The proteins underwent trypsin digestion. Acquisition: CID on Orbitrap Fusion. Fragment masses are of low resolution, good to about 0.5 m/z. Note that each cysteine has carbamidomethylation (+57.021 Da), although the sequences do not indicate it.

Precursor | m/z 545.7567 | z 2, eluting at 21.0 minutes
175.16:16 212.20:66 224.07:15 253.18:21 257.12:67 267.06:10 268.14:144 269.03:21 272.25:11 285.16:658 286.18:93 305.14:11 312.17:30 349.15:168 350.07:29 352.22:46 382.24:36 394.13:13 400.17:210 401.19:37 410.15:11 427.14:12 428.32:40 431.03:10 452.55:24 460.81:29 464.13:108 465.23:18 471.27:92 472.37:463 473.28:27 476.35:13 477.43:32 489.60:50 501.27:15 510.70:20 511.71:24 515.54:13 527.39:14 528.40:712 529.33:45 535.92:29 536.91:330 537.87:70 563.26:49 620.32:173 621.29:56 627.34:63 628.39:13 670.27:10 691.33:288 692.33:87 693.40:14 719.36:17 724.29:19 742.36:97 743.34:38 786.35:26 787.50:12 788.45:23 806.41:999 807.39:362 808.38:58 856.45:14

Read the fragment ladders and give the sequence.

Precursor m/z 545.7567, charge 2+, neutral mass 1089.499 Da.

y ions in order from the C-terminus, measured from water plus a proton (19.018):
y1 175.16: +156.14 = R
y3 349.15: +173.99 = a mass that would fit S + S
y4 464.13: +114.98 = D
y5 563.26: +99.13 = V
y6 620.32: +57.06 = G
y7 691.33: +71.01 = A
y8 806.41: +115.08 = D
How far from the last y ion to MH+? 284.10 = tentatively F + H, or H + M(+15.99), or K/Q + R, order unknown

The b-ion series, read from the N-terminus, with a start of 1.007 (one proton):
b2 285.16: +284.15 = tentatively F + H, or H + M(+15.99), or K/Q + R, order unknown
b3 400.17: +115.01 = D
b4 471.27: +71.10 = A
b5 528.40: +57.13 = G
b6 627.34: +98.94 = V
b7 742.36: +115.02 = D
Last b ion to MH+ minus water: 330.14 = a stretch that the mass alone does not identify

Putting the steps together: <gap 284.15>DAGVD<gap 173.99>R. This is not a full sequence.

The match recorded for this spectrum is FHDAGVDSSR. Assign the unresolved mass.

FH accounts for the 284.15 gap (calc. 284.127).
SS accounts for the 173.99 gap (calc. 174.064).
Its calculated mass is 1089.484 Da, and the precursor gives 1089.499.

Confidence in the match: confident
Fragment annotation:
ion	m/z
y8	806.41
b5	528.40
b2	285.16
y9 2+	472.37
y8 M+1	807.39
p-H2O 2+	536.91
y7	691.33
b3	400.17
y6	620.32
y3	349.15
b2-NH3	268.14
y4	464.13
b7	742.36
b4	471.27
y7 M+1	692.33
a2	257.12
b6	627.34
y6 M+1	621.29
y5	563.26
b5 M+1	529.33
b7 M+1	743.34
b3 M+1	401.19
b3-H2O	382.24
y3 M+1	350.07
y8-H2O	788.45
y4 M+1	465.23
y1	175.16
b6 M+1	628.39